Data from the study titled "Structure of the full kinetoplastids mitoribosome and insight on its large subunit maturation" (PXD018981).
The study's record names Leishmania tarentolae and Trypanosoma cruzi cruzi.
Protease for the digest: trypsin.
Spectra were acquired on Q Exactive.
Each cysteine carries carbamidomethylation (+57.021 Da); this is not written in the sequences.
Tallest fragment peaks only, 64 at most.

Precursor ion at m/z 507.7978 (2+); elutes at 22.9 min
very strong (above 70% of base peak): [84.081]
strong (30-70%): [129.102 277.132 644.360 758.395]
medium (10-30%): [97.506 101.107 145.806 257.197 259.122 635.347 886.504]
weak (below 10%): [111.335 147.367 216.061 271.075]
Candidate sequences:
- KKNPMQLR - probable
Mods: none
Calculated mass: 1013.5804 Da
Error: +0.6 ppm
Matched intensity: 55%
Bonds covered: 3 of 7
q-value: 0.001
Measured neutral mass: 1013.581 Da
Stretches of unproven order: P4-R8
Labelled peaks:
m/z 84.081: immonium K-NH3
m/z 101.107: a1
m/z 257.197: b2
m/z 644.360: y5
m/z 758.395: y6
m/z 886.504: y7